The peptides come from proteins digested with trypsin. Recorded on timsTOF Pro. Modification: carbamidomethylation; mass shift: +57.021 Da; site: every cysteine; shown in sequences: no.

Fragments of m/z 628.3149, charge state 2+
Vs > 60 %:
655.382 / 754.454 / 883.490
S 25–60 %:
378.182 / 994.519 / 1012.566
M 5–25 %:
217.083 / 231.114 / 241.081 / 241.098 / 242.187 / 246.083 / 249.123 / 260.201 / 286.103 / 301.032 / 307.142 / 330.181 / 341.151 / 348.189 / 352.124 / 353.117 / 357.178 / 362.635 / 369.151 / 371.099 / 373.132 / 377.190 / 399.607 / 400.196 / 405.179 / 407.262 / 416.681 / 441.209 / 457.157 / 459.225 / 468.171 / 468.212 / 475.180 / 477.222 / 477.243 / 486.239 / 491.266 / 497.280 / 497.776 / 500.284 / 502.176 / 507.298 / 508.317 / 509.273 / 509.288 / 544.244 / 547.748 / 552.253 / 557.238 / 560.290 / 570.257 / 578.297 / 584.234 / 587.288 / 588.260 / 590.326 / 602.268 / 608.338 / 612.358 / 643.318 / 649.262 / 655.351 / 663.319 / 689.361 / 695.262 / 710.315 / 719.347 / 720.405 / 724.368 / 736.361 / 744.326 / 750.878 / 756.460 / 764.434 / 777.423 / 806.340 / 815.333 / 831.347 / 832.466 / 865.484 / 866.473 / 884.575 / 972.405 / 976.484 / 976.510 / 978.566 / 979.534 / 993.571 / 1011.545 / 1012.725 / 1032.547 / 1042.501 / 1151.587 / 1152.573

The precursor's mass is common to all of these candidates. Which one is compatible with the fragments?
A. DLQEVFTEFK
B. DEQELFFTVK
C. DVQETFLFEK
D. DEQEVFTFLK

D, sequence DEQEVFTFLK. b and y ions that find a matching peak: 1 for A, 5 for B, 0 for C and 9 for D.

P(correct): 99%
Peak assignments: 217.08: a2 | 242.19: y2-18 | 260.20: y2 | 330.18: internal-VFT-18 | 348.19: internal-VFT | 357.18: internal-QEV | 373.13: b3 | 407.26: y3 | 497.28: y8-18^2 | 502.18: b4 | 508.32: y4 | 509.27: internal-FTFL | 655.38: y5 | 754.45: y6 | 831.35: b7-18 | 865.48: y7-18 | 866.47: y7-17 | 883.49: y7 | 994.52: y8-17 | 1011.55: y8